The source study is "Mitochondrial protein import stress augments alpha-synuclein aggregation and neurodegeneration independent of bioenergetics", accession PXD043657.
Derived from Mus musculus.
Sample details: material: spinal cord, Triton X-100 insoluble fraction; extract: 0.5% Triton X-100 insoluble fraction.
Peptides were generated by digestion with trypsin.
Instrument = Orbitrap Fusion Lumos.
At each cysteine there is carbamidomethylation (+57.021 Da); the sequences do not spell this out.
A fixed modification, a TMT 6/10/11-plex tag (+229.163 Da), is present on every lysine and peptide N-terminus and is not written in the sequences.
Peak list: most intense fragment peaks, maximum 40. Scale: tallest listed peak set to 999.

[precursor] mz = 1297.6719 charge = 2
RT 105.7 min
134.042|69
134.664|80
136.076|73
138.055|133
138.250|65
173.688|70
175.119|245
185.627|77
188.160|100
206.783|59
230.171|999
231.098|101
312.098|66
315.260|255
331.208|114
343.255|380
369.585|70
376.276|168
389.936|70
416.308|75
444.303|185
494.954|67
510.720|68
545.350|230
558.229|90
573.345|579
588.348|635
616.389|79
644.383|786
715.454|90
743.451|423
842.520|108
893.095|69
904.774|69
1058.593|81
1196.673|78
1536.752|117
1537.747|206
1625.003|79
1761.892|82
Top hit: LTEAVVTDYLNSGNANDAVSGVR
Conf.: 0.90
Modified residues: only the fixed ones | Calculated monoisotopic mass: 2593.3187 Da | Precursor error: +4.1 ppm | Explained intensity: 78% | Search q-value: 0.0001 | Source protein: Eukaryotic translation initiation factor 4 gamma 2 (Eif4g2, Q62448) | Location: 546-568 | Observed mass: 2593.329 Da
Fragment assignments:
230.171: whole tag
644.383: b4
588.348: y6
573.345: b3
743.451: b5
343.255: b1
315.260: a1
175.119: y1
545.350: a3
1537.747: y15 iso1
444.303: b2
1536.752: y15
331.208: y3
842.520: b6
231.098: internal-TE
715.454: a5
1058.593: b8
616.389: a4
416.308: a2
136.076: imm. Y